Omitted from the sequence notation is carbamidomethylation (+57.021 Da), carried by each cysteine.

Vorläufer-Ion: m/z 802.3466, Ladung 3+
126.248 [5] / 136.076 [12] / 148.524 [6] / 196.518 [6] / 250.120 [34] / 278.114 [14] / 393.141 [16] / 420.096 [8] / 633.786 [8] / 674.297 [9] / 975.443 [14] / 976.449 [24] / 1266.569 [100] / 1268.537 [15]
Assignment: NYDAMIDSGATPGHSIYYNCR
Assignment confidence: 60%
Next best: nothing close
Labelled peaks:
| m/z | ion |
|---|---|
| 975.443 | y7 |
| 1266.569 | y10 |
| 633.786 | y10^2 |
| 278.114 | b2 |
| 393.141 | b3 |
| 250.120 | a2 |
| 136.076 | immonium Y |

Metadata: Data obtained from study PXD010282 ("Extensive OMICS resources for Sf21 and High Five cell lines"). Organisms in this study: Spodoptera frugiperda and Trichoplusia ni. Recorded for this sample: strain: High Five; material: cells; extract: tryptic peptides, high pH reversed-phase prefractionated; method: MaxQuant Andromeda peak list, HCD FTMS. The enzyme used for digestion was trypsin. Fragment peaks have been charge-reduced to 1+ wherever their charge could be determined.